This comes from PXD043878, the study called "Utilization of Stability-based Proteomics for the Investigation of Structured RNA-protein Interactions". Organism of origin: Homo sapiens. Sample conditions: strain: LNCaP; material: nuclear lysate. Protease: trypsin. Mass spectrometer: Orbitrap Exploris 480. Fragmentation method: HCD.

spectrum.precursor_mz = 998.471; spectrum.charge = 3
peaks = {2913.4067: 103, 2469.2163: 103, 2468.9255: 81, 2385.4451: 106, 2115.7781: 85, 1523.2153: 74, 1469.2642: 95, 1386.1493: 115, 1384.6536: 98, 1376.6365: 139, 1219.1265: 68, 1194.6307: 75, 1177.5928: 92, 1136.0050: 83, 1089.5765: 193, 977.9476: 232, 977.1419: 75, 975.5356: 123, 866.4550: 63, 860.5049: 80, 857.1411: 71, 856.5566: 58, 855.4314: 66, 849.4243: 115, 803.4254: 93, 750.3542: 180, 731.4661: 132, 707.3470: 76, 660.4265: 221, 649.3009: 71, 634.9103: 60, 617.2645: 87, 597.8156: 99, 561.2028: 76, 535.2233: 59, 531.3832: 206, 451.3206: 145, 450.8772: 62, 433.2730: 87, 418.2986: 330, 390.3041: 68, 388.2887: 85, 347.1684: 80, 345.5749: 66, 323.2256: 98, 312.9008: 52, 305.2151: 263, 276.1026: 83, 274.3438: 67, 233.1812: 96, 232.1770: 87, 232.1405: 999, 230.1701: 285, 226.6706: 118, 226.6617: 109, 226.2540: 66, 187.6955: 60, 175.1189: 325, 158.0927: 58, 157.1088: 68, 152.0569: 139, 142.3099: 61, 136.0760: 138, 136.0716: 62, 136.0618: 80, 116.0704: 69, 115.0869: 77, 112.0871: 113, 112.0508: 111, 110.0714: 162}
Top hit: [TMTpro]-LIEAEDNM[Oxidation]NCQMSNITVTYRDGR - tentative, 55%; or [TMTpro]-LIEAEDNMNCQM[Oxidation]SNITVTYRDGR - tentative, 45%
Same sequence; the site is what is uncertain.
Protein: Small nuclear ribonucleoprotein Sm D3 (SNRPD3, P62318)
Position in protein: 32-54
Protein's organism: Homo sapiens
Precursor neutral mass: 2992.391 Da
Annotation (first sequence):
  112.0871 Imm-R-NH3
  136.0760 Imm-Y
  157.1088 y1-H2O
  158.0927 y1-NH3
  175.1189 y1
  232.1405 y2
  305.2151 cleaved tag
  347.1684 y3
  390.3041 a1
  418.2986 b1
  531.3832 b2
  597.8156 y10²⁺
  649.3009 y5-NH3
  660.4265 b3
  731.4661 b4
  750.3542 y6-NH3
  849.4243 y7-NH3
  860.5049 b5
  866.4550 y7
  975.5356 b6
  977.1419 precursor-CH4SO³⁺
  1089.5765 b7
  1177.5928 y10-NH3
  1194.6307 y10